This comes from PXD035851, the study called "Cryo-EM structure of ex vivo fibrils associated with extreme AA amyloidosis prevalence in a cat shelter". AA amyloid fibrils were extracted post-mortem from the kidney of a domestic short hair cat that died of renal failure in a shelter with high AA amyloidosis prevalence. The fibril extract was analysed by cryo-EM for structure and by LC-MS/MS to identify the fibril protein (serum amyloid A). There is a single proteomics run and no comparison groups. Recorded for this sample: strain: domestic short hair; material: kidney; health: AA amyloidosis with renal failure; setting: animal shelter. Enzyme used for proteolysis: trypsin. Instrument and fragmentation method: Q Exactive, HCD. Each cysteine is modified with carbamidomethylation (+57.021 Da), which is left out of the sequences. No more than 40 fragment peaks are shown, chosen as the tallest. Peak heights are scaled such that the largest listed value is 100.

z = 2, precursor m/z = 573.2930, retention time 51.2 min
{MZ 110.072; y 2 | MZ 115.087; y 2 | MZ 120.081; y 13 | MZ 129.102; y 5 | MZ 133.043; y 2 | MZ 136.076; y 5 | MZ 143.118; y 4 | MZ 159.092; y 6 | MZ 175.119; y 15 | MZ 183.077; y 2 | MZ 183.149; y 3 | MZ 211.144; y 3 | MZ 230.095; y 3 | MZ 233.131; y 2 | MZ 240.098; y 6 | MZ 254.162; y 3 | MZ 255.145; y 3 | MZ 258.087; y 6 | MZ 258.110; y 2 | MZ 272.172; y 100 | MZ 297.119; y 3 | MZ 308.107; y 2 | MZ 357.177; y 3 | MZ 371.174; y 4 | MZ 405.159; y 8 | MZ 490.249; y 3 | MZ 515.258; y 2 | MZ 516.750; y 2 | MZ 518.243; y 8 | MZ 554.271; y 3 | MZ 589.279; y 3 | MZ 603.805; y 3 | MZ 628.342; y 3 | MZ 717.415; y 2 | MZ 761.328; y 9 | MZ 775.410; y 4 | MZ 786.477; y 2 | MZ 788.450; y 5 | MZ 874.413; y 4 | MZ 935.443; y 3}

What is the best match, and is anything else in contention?
* IPCFLAGDPR (confidence 99%)

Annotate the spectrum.
ion	m/z
imm. F	120.081
imm. C(cam)	133.043
y_1	175.119
a_2	183.149
b_2	211.144
y_2-H2O	254.162
y_2-NH3	255.145
y_2	272.172
CF internal	308.107
LAGD internal	357.177
b_3	371.174
PCF internal	405.159
a_4	490.249
y_5	515.258
y_9^2	516.750
b_4	518.243
PCFLA internal	589.279
y_6	628.342
y_7	775.410
b_8	874.413
y_8	935.443

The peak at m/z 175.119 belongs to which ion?
The signal at m/z 175.119 corresponds to y_1, namely the last residue (R), charge 1+.

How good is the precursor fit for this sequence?
The error is +1.3 ppm relative to the theoretical m/z of 573.2922.

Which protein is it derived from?
Myeloperoxidase (MPO, A0ABI7ZAM4), residues 371 to 380; the same sequence is also encoded elsewhere (other genes: 1).

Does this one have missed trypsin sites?
There are none.